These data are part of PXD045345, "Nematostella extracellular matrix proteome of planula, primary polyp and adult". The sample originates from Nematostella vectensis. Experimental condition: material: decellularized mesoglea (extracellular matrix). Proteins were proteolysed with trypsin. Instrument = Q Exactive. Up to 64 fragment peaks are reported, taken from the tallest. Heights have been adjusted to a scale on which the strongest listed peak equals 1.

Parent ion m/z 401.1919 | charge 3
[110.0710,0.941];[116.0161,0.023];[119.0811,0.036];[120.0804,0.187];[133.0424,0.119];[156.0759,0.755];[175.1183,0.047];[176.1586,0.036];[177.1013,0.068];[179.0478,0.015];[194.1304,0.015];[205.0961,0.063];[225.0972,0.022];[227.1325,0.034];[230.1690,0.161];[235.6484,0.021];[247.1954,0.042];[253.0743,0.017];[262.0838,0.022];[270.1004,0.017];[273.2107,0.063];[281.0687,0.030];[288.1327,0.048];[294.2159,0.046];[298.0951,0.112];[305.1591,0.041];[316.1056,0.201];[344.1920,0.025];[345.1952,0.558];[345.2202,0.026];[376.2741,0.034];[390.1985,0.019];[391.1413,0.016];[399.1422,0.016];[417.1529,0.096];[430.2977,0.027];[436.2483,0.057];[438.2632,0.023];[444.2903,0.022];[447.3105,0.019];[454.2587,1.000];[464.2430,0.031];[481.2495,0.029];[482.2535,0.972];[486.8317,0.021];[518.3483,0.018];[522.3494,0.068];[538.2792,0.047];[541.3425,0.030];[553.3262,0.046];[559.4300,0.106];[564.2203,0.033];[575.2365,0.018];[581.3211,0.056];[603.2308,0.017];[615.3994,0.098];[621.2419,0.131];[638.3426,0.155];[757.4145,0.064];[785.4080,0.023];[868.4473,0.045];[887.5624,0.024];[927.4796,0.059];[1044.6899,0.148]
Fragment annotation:
110.0710: immonium H
120.0804: immonium F
133.0424: immonium C(cam)
156.0759: y(1)
177.1013: int(GF-CO)
205.0961: int(GF)
230.1690: whole tag
262.0838: int(TC(cam))
298.0951: y(2)-H2O
316.1056: y(2)
345.1952: b(1)
399.1422: y(3)-H2O
417.1529: y(3)
454.2587: a(2)
464.2430: b(2)-H2O
482.2535: b(2)
553.3262: a(3)
564.2203: y(4)
581.3211: b(3)
603.2308: y(5)-H2O
621.2419: y(5)
638.3426: b(4)
757.4145: a(5)
785.4080: b(5)
868.4473: b(6)-H2O
First choice: (tmt)-DHVGFTC(cam)H (prob. 99%)
Theoretical neutral mass: 1200.5549 Da
Mass error: -0.8 ppm
Intensity explained: 80%
Bond coverage: 7 of 7
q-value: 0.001
Peptide ends: one end was not made by the enzyme